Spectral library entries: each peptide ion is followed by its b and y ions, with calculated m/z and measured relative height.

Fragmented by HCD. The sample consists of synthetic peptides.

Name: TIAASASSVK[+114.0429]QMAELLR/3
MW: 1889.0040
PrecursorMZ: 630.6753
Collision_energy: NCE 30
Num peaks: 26
175.119 28 y1
215.139 99 b2
286.176 34 b3
288.203 16 y2
357.213 7 b4
401.287 21 y3
444.245 2 b5
530.330 28 y4
551.805 26 y8^2
601.367 51 y5
644.856 14 y10^2
688.372 25 y11^2
723.890 17 y12^2
732.407 47 y6
745.369 3 b14^2
767.406 35 y13^2
788.415 2 b9
802.925 28 y14^2
838.443 100 y15^2
860.466 64 y7
1102.604 56 y8
1201.672 14 y9
1288.704 18 y10
1375.736 15 y11
1446.773 2 y12
1533.805 2 y13

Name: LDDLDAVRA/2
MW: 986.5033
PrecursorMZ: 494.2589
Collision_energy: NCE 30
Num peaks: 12
229.118 44 b2
246.156 7 y2
344.145 63 b3
345.224 11 y3
416.262 36 y4
457.229 3 b4
531.289 87 y5
572.256 1 b5
644.373 38 y6
742.362 2 b7
759.400 100 y7
874.427 79 y8

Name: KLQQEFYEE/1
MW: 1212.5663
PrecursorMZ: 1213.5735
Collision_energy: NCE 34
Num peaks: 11
242.186 34 b2
370.245 100 b3
498.303 47 b4
587.235 13 y4
627.346 83 b5
716.277 3 y5
774.414 85 b6
844.336 8 y6
937.478 61 b7
972.395 5 y7
1066.520 44 b8

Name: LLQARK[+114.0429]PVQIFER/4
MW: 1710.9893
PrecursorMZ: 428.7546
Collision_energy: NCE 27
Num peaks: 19
175.119 14 y1
226.119 7 y3^2
227.175 18 b2
282.661 4 y4^2
304.162 27 y2
355.234 5 b3
383.568 6 b9^3
412.759 3 b6^2
451.230 100 y3
495.948 8 y11^3
510.819 7 b8^2
533.642 16 y12^3
564.314 73 y4
574.849 15 b9^2
643.870 3 y9^2
679.389 28 y10^2
692.373 32 y5
743.418 11 y11^2
824.510 5 b6

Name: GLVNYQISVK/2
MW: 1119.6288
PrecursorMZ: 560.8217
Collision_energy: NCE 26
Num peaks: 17
147.113 11 y1
171.113 43 b2
246.181 5 y2
270.181 22 b3
333.213 28 y3
384.224 5 b4
426.235 4 y7^2
446.297 16 y4
475.769 32 y8^2
532.311 2 y9^2
547.287 4 b5
574.356 21 y5
675.346 1 b6
737.419 43 y6
788.430 2 b7
851.462 100 y7
950.531 40 y8

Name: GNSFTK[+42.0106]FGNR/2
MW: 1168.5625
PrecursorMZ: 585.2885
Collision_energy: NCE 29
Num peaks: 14
172.072 23 b2
175.119 6 y1
259.104 18 b3
289.162 7 y2
332.182 3 y5^2
346.183 43 y3
382.706 11 y6^2
456.240 9 y7^2
493.252 70 y4
499.756 4 y8^2
663.357 52 y5
764.405 100 y6
911.473 34 y7
998.505 31 y8

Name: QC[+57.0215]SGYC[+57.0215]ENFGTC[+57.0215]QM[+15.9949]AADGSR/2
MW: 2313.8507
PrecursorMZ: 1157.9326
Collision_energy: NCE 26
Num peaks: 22
175.119 10 y1
289.096 25 b2
319.172 49 y3
434.199 34 y4
505.237 36 y5
576.274 41 y6
596.213 9 b5
723.309 23 y7
851.368 29 y8
860.330 8 y15^2
885.287 5 b7
999.329 8 b8
1011.398 37 y9
1013.888 20 y18^2
1093.903 8 y19^2
1112.446 27 y10
1146.398 10 b9
1169.467 100 y11
1203.419 8 b10
1316.536 35 y12
1430.579 21 y13
1559.621 8 y14

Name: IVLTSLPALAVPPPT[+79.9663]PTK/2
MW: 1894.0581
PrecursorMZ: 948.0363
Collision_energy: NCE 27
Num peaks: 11
213.160 7 b2
326.244 5 b3
427.292 6 b4
514.324 16 b5
627.408 15 b6
817.386 66 y7
916.454 11 y8
987.491 9 y9
1100.575 5 y10
1268.665 100 y12
1381.749 6 y13

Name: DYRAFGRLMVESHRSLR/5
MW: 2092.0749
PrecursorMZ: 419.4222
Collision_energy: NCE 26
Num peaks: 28
175.119 11 y1
218.103 7 b3^2
223.470 2 y5^3
252.481 14 y6^3
253.622 1 b4^2
266.172 2 y4^2
279.098 1 b2
288.203 11 y2
295.495 2 y7^3
327.175 2 b8^3
328.518 1 y8^3
334.701 12 y5^2
375.235 2 y3
378.217 70 y6^2
435.199 15 b3
442.738 77 y7^2
480.933 100 y12^3
490.259 23 b8^2
492.273 31 y8^2
506.236 10 b4
529.956 37 y13^3
531.336 3 y4
553.635 16 y14^3
555.779 33 b9^2
557.793 2 y9^2
605.313 18 b10^2
614.335 1 y10^2
669.835 8 b11^2